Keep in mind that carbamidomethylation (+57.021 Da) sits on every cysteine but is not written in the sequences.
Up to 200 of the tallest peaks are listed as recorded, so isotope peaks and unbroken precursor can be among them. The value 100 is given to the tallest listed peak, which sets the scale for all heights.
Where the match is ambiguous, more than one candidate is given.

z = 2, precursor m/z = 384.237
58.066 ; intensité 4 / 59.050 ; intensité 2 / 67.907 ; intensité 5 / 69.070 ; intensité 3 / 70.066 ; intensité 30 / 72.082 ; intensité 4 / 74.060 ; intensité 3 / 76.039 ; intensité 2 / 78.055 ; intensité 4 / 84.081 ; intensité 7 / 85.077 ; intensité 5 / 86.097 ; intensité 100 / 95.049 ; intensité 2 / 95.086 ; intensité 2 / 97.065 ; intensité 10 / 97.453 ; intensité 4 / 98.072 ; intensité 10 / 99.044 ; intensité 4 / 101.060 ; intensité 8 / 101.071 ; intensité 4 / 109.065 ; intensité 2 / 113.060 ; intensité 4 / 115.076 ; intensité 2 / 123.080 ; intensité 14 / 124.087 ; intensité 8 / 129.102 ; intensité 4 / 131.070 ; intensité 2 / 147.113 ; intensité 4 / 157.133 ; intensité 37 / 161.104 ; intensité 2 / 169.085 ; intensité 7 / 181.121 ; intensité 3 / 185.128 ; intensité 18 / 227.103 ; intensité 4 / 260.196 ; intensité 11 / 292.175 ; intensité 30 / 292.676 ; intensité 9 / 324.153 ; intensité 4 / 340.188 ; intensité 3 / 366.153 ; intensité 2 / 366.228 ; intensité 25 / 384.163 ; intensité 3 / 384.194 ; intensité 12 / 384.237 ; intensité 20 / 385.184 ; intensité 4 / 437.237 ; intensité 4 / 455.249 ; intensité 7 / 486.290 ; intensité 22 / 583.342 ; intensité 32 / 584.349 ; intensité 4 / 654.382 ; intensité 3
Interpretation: IAPPELK
How sure: 95%
Modifications: none | Formula: C36H62N8O10 | Calculated mass: 766.4589 Da | Share of listed intensity explained: 66% | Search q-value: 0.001 | Precursor neutral mass: 766.459 Da | Residues the ladder does not order: P4-E5
Matched peaks:
m/z 147.113: y1
m/z 260.196: y2
m/z 486.290: y4
m/z 583.342: y5
m/z 292.175: y5(2+)
m/z 654.382: y6
m/z 185.128: b2
m/z 129.102: y1-H2O
m/z 157.133: a2
m/z 384.237: prec(2+)
m/z 227.103: internal PE
m/z 324.153: internal PPE
m/z 340.188: internal PEL
m/z 437.237: internal PPEL
m/z 70.066: imm(P)
m/z 84.081: imm(K-NH3)
m/z 86.097: imm(L/I)
m/z 292.676: y5(2+)+i
m/z 584.349: y5+i

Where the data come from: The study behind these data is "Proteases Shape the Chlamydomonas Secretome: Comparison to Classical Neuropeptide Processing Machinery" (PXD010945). The sample analysed here came from Chlamydomonas reinhardtii. Sample conditions: material: soluble secretome of mating gametes; extract: SDS-PAGE gel slice, tryptic digest. Protein cleavage by trypsin. The instrument used was Orbitrap Fusion.